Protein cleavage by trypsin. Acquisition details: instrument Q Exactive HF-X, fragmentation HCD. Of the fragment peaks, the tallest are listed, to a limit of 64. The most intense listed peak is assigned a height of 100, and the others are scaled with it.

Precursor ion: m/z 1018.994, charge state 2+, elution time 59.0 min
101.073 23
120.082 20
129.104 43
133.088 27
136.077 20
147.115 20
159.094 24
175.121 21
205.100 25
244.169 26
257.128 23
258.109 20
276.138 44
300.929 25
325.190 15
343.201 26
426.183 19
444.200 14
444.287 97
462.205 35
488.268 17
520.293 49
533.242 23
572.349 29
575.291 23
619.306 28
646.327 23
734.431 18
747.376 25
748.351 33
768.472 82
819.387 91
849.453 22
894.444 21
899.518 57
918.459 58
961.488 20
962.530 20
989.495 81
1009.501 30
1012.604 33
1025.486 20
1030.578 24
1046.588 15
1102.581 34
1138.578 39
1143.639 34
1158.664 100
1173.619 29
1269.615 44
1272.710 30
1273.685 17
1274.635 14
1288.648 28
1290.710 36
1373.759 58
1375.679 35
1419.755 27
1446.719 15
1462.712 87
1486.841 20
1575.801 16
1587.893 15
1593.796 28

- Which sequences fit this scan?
  GFAADISSDALAVAEMNAQR [90%]

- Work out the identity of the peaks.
  Q immonium	101.073
F immonium	120.082
y1	175.121
b2	205.100
internal AAD	258.109
b3	276.138
b5	462.205
y4	488.268
b6	575.291
y5	619.306
y6	748.351
y7	819.387
y8	918.459
y9	989.495
y10	1102.581
y11	1173.619
y12	1288.648
y13	1375.679
y14	1462.712
y15	1575.801
Looks chimeric with: YSQATITNPVIDTLPFTR, charge 2, m/z 1019.05; its peaks: y4 520.293, y6 734.431, y7 849.453, y10 1158.664, y11 1272.710, y12 1373.759, y13 1486.841, y14 1587.893